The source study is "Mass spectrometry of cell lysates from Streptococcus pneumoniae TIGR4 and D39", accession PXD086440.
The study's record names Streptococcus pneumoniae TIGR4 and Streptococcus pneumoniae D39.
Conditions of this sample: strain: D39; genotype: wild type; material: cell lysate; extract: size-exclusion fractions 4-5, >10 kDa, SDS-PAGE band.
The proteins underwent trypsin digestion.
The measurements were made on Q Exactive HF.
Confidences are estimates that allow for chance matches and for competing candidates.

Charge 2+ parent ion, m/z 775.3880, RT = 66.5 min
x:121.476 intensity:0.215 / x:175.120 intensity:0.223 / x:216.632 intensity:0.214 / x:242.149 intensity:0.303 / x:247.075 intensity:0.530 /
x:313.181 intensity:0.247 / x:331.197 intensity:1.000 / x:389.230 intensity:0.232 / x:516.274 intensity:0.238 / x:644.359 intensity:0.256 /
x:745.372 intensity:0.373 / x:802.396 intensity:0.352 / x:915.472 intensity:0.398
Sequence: MDIQFLGTGAGQPSK
Estimated confidence: 90%
Modifications: none
Molecular formula: C67H108N18O22S
Calculated mass: 1548.7606 Da
Precursor error: +0.5 ppm
Share of listed intensity explained: 75%
Bonds covered: 6 of 14
Species: Streptococcus pneumoniae
Observed mass: 1548.761 Da
Order not shown by the fragments: M1-D2, I3-F5, T8-A10, G11-Q12, P13-K15
Fragment assignments:
331.197 → y3
247.075 → b2
915.472 → y10
745.372 → y8
802.396 → y9
242.149 → IQ internal
313.181 → y3-H2O
516.274 → y5